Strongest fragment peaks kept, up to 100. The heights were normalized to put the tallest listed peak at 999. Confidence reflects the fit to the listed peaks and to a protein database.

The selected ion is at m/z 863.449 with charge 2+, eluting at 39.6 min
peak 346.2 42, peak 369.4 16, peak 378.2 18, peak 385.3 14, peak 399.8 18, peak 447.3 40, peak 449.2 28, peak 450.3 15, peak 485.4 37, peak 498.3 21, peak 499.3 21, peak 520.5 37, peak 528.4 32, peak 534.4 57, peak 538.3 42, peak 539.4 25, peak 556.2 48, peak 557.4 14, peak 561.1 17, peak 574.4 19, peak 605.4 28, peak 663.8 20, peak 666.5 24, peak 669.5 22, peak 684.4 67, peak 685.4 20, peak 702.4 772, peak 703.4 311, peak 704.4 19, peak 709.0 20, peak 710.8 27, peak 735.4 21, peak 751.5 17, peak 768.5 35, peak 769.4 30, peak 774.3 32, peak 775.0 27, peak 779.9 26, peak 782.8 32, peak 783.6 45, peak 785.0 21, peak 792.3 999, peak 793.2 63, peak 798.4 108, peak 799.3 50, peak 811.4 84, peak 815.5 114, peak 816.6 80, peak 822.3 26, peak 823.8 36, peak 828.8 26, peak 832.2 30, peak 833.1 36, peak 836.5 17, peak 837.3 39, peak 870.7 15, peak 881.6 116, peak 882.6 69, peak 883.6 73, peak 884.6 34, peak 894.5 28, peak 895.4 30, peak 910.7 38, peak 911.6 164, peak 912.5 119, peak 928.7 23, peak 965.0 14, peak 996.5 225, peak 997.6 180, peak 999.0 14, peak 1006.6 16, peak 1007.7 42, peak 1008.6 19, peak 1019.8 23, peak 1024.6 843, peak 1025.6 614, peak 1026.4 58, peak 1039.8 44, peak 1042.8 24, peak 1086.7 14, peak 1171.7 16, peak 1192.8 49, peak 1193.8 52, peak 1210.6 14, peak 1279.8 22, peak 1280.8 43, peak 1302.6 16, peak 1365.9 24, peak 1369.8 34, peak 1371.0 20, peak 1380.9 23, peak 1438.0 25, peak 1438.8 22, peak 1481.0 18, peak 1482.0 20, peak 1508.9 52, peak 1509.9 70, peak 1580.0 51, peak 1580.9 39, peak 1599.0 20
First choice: (fo)-DGRGAAQNIIPASTGAAK, probability 80%; anything else, probability 20%
Precursor neutral mass: 1724.883 Da
Peak assignments:
m/z 346.2: y4
m/z 447.3: y5
m/z 534.4: y6
m/z 605.4: y7
m/z 702.4: y8
m/z 815.5: y9
m/z 928.7: y10
m/z 1042.8: y11
m/z 1369.8: y15
m/z 792.3: y17^2
m/z 485.4: b5
m/z 798.4: b8
m/z 1024.6: b10
m/z 1192.8: b12
m/z 1279.8: b13
m/z 1380.9: b14
m/z 910.7: y10-H2O
m/z 538.3: b6-H2O
m/z 666.5: b7-H2O
m/z 894.5: b9-NH3
m/z 1006.6: b10-H2O
m/z 1007.7: b10-NH3
m/z 528.4: a6
m/z 883.6: a9
m/z 996.5: a10
m/z 911.6: b9 or y10-NH3
m/z 703.4: y8 iso1
m/z 799.3: b8 iso1
m/z 1008.6: b10-NH3 iso1
m/z 1025.6: b10 iso1

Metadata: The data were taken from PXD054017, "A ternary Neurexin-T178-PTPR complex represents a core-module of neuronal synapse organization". The study's record names Mus musculus and Rattus norvegicus. Conditions of this sample: material: brain membrane fraction; treatment: affinity purification with anti-RTN4R; method: Orbitrap Elite, CID top10. Proteolysis: trypsin. Expect fragment mass errors of up to 0.5 m/z.